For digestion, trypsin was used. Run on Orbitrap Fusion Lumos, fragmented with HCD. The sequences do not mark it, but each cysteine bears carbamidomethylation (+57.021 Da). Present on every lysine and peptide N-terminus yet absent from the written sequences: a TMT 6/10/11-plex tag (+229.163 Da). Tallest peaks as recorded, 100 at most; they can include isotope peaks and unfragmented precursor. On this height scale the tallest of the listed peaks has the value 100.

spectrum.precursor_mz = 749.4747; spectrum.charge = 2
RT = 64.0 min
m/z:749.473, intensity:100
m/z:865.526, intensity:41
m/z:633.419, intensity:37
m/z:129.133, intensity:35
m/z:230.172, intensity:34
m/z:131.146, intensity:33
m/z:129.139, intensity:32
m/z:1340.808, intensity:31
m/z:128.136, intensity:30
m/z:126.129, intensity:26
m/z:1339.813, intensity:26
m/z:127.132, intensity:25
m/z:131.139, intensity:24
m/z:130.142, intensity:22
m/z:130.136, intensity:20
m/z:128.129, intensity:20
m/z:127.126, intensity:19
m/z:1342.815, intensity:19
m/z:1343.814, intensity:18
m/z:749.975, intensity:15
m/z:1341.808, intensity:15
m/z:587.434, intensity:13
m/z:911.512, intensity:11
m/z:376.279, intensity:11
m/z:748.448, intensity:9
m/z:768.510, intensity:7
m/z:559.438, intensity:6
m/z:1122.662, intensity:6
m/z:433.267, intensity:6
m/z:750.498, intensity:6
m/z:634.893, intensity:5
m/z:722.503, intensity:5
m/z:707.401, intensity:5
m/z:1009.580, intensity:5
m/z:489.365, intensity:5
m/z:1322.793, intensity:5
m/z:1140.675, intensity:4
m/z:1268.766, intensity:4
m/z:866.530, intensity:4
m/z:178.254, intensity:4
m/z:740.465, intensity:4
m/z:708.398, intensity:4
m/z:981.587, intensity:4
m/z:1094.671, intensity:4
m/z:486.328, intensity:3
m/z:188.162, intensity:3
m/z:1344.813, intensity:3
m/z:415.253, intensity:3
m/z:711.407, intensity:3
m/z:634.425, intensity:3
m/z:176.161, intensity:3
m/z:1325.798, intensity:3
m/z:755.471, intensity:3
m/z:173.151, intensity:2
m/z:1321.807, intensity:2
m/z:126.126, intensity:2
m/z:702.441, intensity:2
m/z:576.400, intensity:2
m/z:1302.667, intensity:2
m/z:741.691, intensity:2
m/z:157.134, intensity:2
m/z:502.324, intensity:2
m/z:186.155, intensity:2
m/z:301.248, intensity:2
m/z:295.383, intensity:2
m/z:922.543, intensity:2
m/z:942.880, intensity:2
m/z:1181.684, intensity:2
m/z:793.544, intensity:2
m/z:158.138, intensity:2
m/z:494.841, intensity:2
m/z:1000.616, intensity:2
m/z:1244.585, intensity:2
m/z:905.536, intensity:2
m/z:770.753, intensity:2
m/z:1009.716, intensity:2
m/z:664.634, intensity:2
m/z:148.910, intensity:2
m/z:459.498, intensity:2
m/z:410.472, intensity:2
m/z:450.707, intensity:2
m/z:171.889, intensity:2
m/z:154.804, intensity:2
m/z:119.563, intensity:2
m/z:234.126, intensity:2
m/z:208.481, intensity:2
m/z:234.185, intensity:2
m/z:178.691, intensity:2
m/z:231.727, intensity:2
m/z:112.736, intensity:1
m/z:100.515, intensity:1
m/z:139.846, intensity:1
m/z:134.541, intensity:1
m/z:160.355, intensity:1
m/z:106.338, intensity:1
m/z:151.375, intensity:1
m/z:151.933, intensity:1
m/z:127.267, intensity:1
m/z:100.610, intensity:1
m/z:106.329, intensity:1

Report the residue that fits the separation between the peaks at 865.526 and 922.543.
Observed 57.017, residue mass 57.021, matched to glycine (G).

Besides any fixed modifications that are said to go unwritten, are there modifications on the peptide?
Yes, record deamidation on N3.

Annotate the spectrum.
  376.279 y1
  489.365 y2
  576.400 y3
  633.419 y4
  911.512 y6
  587.434 b1
  865.526 b3
  922.543 b4
  1009.580 b5
  1122.662 b6
  559.438 a1
  722.503 a2
  981.587 a5
  1094.671 a6
  740.465 p-H2O++
  749.473 p++
  230.172 tag ion
  126.126 reporter ion
  126.129 reporter ion
  127.126 reporter ion
  127.132 reporter ion
  128.129 reporter ion
  128.136 reporter ion
  129.133 reporter ion
  129.139 reporter ion
  130.136 reporter ion
  130.142 reporter ion
  131.139 reporter ion
  131.146 reporter ion
  634.425 y4 isotope
  749.975 p++ isotope
  866.530 b3 isotope

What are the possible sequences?
KYN(deam)GSLK
Match probability: 0.95

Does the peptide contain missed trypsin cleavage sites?
1 missed, following K1.

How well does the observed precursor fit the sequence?
Error in ppm: +11.8 (calculated m/z 749.4658).